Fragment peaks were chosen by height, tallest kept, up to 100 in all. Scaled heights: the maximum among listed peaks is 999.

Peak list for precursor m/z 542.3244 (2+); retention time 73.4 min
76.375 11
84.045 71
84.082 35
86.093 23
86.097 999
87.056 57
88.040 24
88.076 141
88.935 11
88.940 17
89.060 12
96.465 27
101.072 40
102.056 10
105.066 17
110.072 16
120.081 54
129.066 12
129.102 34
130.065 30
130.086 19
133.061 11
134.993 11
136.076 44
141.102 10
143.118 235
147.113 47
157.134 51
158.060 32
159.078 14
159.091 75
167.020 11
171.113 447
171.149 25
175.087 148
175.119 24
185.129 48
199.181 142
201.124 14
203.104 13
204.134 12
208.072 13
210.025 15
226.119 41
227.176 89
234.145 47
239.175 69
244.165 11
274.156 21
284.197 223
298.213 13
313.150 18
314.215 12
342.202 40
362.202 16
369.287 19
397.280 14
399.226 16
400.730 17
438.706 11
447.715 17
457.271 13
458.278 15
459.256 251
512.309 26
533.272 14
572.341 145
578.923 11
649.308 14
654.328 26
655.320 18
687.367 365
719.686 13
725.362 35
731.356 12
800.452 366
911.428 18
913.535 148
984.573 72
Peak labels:
y1 147.113
y2 234.145
y3 362.202
y4 459.256
y5 572.341
y6 687.367
y7 800.452
y7(2+) 400.730
y8 913.535
y8(2+) 457.271
y9 984.573
b2 171.113
b3 284.197
b4 397.280
b5 512.309
y1-H2O 129.102
y1-NH3 130.086
a2 143.118
a4 369.287
AI-CO internal 157.134
AI internal 185.129
IL-CO internal 199.181
PQ internal 226.119
IL internal 227.176
AIL internal 298.213
PQS internal 313.150
ILD internal 342.202
immonium Q-NH3 84.045
immonium K-NH3 84.082
immonium L/I 86.097
immonium D 88.040
immonium Q 101.072
Best candidate: VAILDLPQSK [99%]
Precursor mass error: +0.6 ppm; Explained intensity: 77%; Bond coverage: 9 of 9; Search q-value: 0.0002; Precursor neutral mass: 1082.634 Da; Residues the ladder does not order: none

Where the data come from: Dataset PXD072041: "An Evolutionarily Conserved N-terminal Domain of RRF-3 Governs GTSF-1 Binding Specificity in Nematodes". Species listed for the study: Caenorhabditis briggsae and Pristionchus pacificus. The study tests whether the nematode GTSF-1 binds the RNA-dependent RNA polymerase RRF-3, rather than PIWI, across nematode species, and maps the binding domain. Immunoprecipitation with mass spectrometry of GTSF-1 from gravid adult lysates of C. briggsae and P. pacificus was compared with rabbit IgG control pull-downs or gtsf-1 deletion animals, with 4 biological replicates. Experimental condition: material: whole animals (gravid adults); genotype: wild type; treatment: IgG control (rabbit IgG); time: adult; extract: immunoprecipitation. Proteins were proteolysed with trypsin. Spectra were recorded on Q Exactive Plus using HCD fragmentation.